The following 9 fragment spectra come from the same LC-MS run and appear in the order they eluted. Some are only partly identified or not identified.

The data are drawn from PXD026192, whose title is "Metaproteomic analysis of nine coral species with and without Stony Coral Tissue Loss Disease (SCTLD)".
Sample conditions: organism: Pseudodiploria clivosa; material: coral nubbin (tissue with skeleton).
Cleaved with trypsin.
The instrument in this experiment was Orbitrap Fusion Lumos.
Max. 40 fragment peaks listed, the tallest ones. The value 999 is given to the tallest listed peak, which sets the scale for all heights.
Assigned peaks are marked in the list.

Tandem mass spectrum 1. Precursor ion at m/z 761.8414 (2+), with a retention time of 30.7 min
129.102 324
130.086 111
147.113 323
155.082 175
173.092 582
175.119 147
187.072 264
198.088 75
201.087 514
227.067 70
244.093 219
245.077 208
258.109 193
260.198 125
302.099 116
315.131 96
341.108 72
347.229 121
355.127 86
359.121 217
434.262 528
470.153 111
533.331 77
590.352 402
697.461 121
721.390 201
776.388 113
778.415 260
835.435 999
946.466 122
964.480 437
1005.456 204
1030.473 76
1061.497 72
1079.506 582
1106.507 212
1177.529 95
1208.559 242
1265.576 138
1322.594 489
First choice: no confident match
Precursor neutral mass: 1521.668 Da

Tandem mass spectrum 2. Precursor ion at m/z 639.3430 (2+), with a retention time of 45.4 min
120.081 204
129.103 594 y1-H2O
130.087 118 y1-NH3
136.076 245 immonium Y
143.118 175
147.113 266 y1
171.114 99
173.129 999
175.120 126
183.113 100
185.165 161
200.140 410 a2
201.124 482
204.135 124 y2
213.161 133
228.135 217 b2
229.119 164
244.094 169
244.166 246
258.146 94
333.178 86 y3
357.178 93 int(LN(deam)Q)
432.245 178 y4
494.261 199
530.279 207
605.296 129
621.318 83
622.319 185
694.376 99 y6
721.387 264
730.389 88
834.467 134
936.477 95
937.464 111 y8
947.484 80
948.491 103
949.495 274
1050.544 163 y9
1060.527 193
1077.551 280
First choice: NILN(deam)QYVVEGK, 0.85; alternatively NILNQ(deam)YVVEGK, 0.10
Same sequence; the site is what is uncertain.
Molecular formula: C57H92N14O19
Monoisotopic mass: 1276.6663 Da
Bond coverage: 7 of 10
Precursor neutral mass: 1276.671 Da
Stretches of unproven order: N1-I2, N4-Q5, Y6-V7

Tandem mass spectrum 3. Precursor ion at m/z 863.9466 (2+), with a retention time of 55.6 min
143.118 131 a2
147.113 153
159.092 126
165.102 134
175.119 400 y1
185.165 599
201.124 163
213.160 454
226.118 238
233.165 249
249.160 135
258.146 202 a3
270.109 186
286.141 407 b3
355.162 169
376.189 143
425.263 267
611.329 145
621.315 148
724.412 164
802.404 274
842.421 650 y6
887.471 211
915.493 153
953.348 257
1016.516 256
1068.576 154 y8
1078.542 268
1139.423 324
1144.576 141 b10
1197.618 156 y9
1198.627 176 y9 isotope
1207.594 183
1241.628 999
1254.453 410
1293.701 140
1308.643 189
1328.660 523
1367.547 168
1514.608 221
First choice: GLDDKELLPYFPYR with an M+1 precursor, 0.65; alternatively something unlisted, 0.35
Precursor neutral mass: 1725.879 Da (M+1 peak)

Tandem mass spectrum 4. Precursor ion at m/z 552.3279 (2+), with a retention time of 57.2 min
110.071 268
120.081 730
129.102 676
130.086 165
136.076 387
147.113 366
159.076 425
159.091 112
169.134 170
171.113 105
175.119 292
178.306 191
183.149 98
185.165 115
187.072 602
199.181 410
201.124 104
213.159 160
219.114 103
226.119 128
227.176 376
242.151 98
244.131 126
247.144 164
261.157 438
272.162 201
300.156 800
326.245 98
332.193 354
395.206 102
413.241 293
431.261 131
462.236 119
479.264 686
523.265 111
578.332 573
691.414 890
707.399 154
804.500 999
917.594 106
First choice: no confident match
Precursor neutral mass: 1102.641 Da

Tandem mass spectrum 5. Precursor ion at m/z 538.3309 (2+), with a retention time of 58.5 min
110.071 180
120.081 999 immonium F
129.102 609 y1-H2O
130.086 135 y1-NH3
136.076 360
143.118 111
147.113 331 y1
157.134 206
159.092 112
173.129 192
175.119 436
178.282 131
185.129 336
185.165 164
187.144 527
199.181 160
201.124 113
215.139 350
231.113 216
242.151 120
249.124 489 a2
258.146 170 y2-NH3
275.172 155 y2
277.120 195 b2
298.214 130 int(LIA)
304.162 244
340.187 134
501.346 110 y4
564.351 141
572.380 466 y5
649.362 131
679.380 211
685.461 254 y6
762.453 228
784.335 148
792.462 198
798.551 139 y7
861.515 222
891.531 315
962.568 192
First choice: EFLIALLQK with an M+1 precursor, 0.95
Molecular formula: C52H87N11O13
Monoisotopic mass: 1073.6485 Da
Bond coverage: 6 of 8
Precursor neutral mass: 1074.647 Da (M+1 peak)
Stretches of unproven order: E1-F2

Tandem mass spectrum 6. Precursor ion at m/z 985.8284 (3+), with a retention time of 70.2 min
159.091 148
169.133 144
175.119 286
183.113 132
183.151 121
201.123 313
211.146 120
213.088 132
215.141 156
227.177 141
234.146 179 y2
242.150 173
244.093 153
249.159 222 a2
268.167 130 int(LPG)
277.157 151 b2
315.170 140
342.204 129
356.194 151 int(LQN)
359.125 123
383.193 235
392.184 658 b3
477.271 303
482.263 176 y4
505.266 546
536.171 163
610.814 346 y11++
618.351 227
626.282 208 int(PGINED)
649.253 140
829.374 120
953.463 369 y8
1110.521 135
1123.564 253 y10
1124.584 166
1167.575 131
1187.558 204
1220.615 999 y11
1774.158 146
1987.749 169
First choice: IYDTILQNLTDMAELPGINEDLTFSK with an M+1 precursor, 0.50; alternatively IYDTILQN(deam)LTDMAELPGINEDLTFSK, 0.30; alternatively IYDTILQ(deam)NLTDMAELPGINEDLTFSK, 0.10
Either deamidation, or the instrument picked a heavier isotope.
Precursor neutral mass: 2954.463 Da (M+1 peak)

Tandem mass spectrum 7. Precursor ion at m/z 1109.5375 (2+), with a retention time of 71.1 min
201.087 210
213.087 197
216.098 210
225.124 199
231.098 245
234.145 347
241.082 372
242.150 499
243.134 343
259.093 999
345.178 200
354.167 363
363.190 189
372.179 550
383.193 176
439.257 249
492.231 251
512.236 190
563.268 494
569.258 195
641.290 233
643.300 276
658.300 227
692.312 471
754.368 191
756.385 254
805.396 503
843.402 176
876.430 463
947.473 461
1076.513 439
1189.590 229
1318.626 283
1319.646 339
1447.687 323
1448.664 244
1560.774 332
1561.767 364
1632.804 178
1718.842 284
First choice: no peptide assigned
Precursor neutral mass: 2217.060 Da

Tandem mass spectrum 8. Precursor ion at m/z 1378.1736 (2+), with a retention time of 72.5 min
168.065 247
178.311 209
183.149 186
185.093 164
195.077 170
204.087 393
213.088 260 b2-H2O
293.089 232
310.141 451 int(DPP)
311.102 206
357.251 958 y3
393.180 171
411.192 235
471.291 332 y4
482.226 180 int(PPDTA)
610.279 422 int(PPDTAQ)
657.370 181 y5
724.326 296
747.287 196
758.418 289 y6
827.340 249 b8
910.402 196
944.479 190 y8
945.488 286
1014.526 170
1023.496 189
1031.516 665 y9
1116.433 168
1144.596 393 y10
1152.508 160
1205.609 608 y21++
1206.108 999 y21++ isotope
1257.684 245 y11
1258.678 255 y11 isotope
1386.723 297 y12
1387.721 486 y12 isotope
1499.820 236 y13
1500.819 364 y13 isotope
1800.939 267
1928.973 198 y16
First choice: ETDPPDTAQN(deam)WIELLSGETWNPLK, 0.80; alternatively something unlisted, 0.20
Precursor neutral mass: 2754.333 Da

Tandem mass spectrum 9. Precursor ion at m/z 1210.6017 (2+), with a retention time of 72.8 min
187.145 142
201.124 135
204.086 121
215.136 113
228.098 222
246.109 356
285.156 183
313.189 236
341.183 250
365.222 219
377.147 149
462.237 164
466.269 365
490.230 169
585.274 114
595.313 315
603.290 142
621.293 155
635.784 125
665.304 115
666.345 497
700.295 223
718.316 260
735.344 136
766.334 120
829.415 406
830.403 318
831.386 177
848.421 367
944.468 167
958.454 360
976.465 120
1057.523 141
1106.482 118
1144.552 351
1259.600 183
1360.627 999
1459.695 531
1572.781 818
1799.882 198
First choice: unassigned
Precursor neutral mass: 2419.189 Da